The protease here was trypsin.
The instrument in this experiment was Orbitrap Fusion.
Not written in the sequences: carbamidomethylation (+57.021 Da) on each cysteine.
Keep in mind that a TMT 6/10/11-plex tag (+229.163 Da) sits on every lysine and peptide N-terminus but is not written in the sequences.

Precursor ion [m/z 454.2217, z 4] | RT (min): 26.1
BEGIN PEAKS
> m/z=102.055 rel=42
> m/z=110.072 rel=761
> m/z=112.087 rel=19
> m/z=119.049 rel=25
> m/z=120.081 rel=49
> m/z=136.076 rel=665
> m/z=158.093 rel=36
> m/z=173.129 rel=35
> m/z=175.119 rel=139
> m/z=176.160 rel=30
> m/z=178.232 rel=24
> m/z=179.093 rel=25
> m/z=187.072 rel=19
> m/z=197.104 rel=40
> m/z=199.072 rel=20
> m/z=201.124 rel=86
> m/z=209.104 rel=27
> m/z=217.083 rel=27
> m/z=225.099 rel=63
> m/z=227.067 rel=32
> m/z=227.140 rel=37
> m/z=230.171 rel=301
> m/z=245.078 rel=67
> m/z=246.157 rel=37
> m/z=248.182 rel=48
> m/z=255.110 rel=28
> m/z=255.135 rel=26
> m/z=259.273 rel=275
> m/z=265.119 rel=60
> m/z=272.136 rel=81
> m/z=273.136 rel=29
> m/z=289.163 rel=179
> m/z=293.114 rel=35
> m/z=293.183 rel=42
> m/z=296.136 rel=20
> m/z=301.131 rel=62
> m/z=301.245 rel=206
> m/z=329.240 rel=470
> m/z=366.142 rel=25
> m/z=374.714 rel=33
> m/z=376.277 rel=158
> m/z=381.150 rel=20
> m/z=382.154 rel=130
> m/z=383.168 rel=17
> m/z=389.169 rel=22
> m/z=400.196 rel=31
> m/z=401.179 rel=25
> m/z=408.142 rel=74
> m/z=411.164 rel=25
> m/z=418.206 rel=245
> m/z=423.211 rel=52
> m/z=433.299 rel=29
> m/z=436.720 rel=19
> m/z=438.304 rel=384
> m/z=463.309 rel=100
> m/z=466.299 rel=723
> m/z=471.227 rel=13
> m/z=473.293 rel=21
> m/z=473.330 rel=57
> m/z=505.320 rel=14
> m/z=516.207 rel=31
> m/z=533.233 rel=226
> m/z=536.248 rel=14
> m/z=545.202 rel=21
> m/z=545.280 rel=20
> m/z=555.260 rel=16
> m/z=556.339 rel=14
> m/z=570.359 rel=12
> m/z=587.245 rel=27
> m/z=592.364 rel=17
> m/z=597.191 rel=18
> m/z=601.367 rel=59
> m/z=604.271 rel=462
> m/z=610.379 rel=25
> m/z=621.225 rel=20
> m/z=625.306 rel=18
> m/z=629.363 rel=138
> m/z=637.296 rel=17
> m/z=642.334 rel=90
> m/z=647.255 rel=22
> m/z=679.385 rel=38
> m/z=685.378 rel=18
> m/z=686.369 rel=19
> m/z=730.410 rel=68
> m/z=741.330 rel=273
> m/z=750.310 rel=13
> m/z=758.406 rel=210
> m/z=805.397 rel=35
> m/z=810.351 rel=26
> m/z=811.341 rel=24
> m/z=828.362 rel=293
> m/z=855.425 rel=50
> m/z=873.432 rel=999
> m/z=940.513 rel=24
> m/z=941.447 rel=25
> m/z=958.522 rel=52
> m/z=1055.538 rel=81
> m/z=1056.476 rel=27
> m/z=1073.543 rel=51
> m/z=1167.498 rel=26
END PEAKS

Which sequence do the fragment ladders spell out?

From precursor m/z 454.2217 and charge 4+, the neutral mass comes to 1812.858 Da.

y series | from C-terminus | start H2O + H+ (19.018):
y1 175.119: +156.101 = R
y2 289.163: +114.044 = N
y3 418.206: +129.043 = E
y4 533.233: +115.027 = D
y5 604.271: +71.038 = A
y6 741.330: +137.059 = H
y7 828.362: +87.032 = S
y8 941.447: +113.085 = L/I
y9 1056.476: +115.029 = D
Step from the final y ion to the whole peptide (MH+): 757.39 = a gap that this step does not resolve

Start at 1.007 (a proton) and follow the b series from the N-terminus:
b1 329.240: +328.233 = V with the terminal +229.16
b2 466.299: +137.059 = H
b3 629.363: +163.064 = Y
b4 758.406: +129.043 = E
b5 873.432: +115.026 = D
b7 1073.543: +200.111 = a gap that fits L/I + S, or T + V (order open)

The matching peptide is VHYEDISHADENR; 1812.859 Da is its calculated mass. Note that the steps do not separate L from I.

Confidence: 0.99
Interpreted peaks: 175.119 = y1, 289.163 = y2, 418.206 = y3, 533.233 = y4, 604.271 = y5, 741.330 = y6, 828.362 = y7, 941.447 = y8, 471.227 = y8 2+, 1056.476 = y9, 329.240 = b1, 466.299 = b2, 629.363 = b3, 758.406 = b4, 873.432 = b5, 1073.543 = b7, 158.093 = y1-NH3, 272.136 = y2-NH3, 400.196 = y3-H2O, 401.179 = y3-NH3, 516.207 = y4-NH3, 587.245 = y5-NH3, 810.351 = y7-H2O, 811.341 = y7-NH3, 1167.498 = y10-H2O, 855.425 = b5-H2O, 1055.538 = b7-H2O, 301.245 = a1, 438.304 = a2, 601.367 = a3, 730.410 = a4, 173.129 = int IS-CO, 187.072 = int AD, 197.104 = int SH-CO, 201.124 = int IS, 209.104 = int HA, 217.083 = int ED-CO, 225.099 = int SH, 227.067 = int ED-H2O, 245.078 = int ED, 265.119 = int YE-CO, 273.136 = int HY-CO, 293.114 = int YE, 296.136 = int SHA, 301.131 = int HY, 408.142 = int YED, 411.164 = int SHAD, 545.202 = int HYED, 102.055 = E immonium, 110.072 = H immonium, 112.087 = R-NH3 immonium, 136.076 = Y immonium, 230.171 = cleaved tag